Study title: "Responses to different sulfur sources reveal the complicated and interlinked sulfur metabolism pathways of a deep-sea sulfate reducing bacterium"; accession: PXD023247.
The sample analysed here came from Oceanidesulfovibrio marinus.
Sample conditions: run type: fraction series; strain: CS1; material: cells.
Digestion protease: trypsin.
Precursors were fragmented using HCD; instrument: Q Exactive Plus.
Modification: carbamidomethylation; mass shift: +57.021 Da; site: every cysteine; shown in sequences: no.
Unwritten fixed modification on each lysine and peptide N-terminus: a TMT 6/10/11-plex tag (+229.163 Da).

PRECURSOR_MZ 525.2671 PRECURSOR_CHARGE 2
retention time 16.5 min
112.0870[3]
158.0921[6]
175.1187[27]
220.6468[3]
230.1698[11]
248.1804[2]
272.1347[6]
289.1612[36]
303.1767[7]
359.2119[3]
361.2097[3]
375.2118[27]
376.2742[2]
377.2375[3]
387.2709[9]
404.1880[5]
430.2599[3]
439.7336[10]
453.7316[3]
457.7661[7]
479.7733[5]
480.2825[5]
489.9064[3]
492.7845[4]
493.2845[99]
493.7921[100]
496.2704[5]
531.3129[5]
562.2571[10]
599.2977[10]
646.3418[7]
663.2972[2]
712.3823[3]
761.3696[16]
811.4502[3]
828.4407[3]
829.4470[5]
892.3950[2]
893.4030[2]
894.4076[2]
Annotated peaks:
289.16 → y2
175.12 → y1
761.37 → b5
230.17 → intact tag
646.34 → b4
158.09 → y1-NH3
272.13 → y2-NH3
531.31 → b3
404.19 → y3
112.09 → immonium R-NH3
361.21 → b1
Putative peptide: MGLDDNR
Confidence: 0.99
PTMs: only the fixed ones | Elemental formula: C39[13C]4H73N12[15N]O15S | Precursor mass error: +2.1 ppm | Explained intensity: 27% | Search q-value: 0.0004